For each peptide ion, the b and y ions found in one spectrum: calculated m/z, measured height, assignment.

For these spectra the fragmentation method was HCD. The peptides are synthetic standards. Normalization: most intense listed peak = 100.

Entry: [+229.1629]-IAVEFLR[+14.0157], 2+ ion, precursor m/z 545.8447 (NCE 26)
<peaks>
1) 189.1346(100) <y1+>
2) 343.2543(57) <b1+>
3) 414.2914(18) <b2+>
4) 449.2871(50) <y3+>
5) 513.3598(19) <b3+>
6) 578.3297(9) <y4+>
7) 642.4024(79) <b4+>
8) 677.3981(8) <y5+>
9) 748.4352(52) <y6+>
10) 789.4708(69) <b5+>
11) 902.5549(52) <b6+>
</peaks>

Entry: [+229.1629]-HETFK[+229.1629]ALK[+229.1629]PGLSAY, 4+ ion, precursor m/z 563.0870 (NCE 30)
<peaks>
1) 182.0812(21) <y1+>
2) 253.1183(6) <y2+>
3) 299.1633(2) <b3++>
4) 340.1503(1) <y3+>
5) 367.8867(4) <b5+++>
6) 372.6975(1) <b4++>
7) 391.5658(6) <b6+++>
8) 429.2605(2) <b7+++>
9) 548.3464(100) <b8+++>
10) 551.3265(1) <b5++>
11) 586.8450(2) <b6++>
12) 597.3194(1) <b3+>
13) 599.7045(9) <b10+++>
14) 607.3086(11) <y6+>
15) 637.3992(18) <b11+++>
16) 643.3871(4) <b7++>
17) 666.4099(35) <b12+++>
18) 690.0889(25) <b13+++>
</peaks>

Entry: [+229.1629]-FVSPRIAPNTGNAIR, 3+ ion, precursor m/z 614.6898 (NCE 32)
<peaks>
1) 175.1190(100) <y1+>
2) 288.2030(6) <y2+>
3) 359.2401(3) <y3+>
4) 377.2386(18) <b1+>
5) 408.7501(61) <b5++>
6) 421.7276(31) <y8++>
7) 465.2921(9) <b6++>
8) 476.3070(15) <b2+>
9) 500.8107(21) <b7++>
10) 530.3045(9) <y5+>
11) 563.3391(34) <b3+>
12) 606.3585(21) <b9++>
13) 631.3522(10) <y6+>
14) 640.3651(12) <y12++>
15) 656.8824(9) <b10++>
16) 683.8811(13) <y13++>
17) 685.3931(18) <b11++>
18) 733.4153(26) <y14++>
19) 742.4146(47) <b12++>
20) 745.3951(9) <y7+>
21) 777.9331(76) <b13++>
22) 834.4752(36) <b14++>
23) 842.4479(78) <y8+>
24) 913.4850(15) <y9+>
25) 1026.5691(12) <y10+>
</peaks>

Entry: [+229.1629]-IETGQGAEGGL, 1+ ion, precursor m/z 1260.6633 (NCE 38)
<peaks>
1) 132.1019(3) <y1+>
2) 189.1234(2) <y2+>
3) 343.2543(69) <b1+>
4) 472.2969(100) <b2+>
5) 573.3445(40) <b3+>
6) 630.3660(40) <b4+>
7) 758.4246(46) <b5+>
8) 815.4460(49) <b6+>
9) 886.4832(30) <b7+>
10) 1015.5258(19) <b8+>
11) 1072.5472(8) <b9+>
12) 1129.5687(7) <b10+>
</peaks>